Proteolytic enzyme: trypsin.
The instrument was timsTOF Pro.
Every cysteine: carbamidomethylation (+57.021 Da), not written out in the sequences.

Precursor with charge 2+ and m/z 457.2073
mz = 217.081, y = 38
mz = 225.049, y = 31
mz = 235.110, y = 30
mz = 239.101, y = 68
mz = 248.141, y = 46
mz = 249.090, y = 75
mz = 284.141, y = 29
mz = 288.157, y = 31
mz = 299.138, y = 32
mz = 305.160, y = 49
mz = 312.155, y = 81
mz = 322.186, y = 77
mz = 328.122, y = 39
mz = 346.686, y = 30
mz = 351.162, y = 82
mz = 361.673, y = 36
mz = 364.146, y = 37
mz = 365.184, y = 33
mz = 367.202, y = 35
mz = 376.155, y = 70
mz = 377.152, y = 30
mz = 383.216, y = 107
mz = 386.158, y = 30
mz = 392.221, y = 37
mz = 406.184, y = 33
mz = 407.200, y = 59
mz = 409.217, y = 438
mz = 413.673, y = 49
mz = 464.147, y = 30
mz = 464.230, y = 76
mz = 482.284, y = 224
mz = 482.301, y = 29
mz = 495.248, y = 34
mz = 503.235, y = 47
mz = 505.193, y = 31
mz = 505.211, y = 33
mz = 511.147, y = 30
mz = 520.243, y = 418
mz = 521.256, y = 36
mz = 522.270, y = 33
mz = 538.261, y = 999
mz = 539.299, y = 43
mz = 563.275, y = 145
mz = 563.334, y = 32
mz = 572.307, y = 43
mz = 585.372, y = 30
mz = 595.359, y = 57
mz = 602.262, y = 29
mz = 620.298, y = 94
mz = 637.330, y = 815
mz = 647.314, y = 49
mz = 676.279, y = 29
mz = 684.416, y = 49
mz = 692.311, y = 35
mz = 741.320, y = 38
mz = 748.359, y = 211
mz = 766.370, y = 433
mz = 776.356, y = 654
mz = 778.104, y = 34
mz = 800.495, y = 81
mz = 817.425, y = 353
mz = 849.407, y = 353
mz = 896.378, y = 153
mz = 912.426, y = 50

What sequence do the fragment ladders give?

Neutral precursor mass: 912.400 Da, from m/z 457.2073 at charge 2+.

y series from the C-terminal end, starting value H2O + H+ (19.018):
y2 322.186: +303.168 = possibly F + R
y3 409.217: +87.031 = S
y4 538.261: +129.044 = E
y5 637.330: +99.069 = V
y6 766.370: +129.040 = E
The last y ion falls 147.04 short of MH+, which corresponds to M(+15.99)

Start at 1.007 (a proton) and follow the b series from the N-terminus:
b(n) 376.155: +375.148 = a stretch that the mass alone does not identify
b(n) 505.193: +129.038 = E
Remaining mass between the last b ion and MH+ - H2O: 390.20 = a stretch that the mass alone does not identify

That gives M[+15.9949]EVES<gap 303.168>; these steps do not settle the rest.

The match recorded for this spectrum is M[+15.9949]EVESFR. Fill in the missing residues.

303.168 = FR (calculated 303.170)
Calculated mass 912.401 Da; observed 912.400 Da.

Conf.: confident, 99%
Identified fragments: 538.26 [y4], 637.33 [y5], 409.22 [y3], 766.37 [y6], 520.24 [y4-H2O], 748.36 [y6-H2O], 620.30 [y5-NH3], 312.16 [b3-CH4SO], 322.19 [y2], 249.09 [a2], 376.16 [b3], 305.16 [y2-NH3], 217.08 [internal ES], 364.15 [internal ESF], 505.19 [b4]